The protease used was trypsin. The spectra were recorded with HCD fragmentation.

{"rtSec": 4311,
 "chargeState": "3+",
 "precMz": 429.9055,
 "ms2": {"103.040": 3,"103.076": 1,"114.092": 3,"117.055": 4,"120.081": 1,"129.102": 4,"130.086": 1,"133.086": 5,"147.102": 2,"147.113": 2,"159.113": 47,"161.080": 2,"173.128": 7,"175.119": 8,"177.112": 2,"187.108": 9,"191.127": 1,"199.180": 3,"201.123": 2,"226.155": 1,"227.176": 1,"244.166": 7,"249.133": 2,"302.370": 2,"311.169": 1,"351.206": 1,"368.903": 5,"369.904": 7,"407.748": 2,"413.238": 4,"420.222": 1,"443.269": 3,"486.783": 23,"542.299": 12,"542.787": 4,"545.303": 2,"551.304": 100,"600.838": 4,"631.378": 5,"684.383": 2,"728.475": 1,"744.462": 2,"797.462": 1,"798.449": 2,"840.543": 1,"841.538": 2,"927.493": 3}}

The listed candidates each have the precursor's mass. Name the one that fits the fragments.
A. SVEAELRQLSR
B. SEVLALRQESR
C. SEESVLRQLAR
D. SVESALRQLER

D, sequence SVESALRQLER.

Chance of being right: 0.99
Fragment annotation: y9^2 551.304; a2 159.113; y8^2 486.783; y9-18^2 542.299; b2 187.108; y1 175.119; y10^2 600.838; y9-17^2 542.787; y7^2 443.269; y5-17 684.383; y4 545.303; y6^2 407.748; y5^2 351.206; y6-17 797.462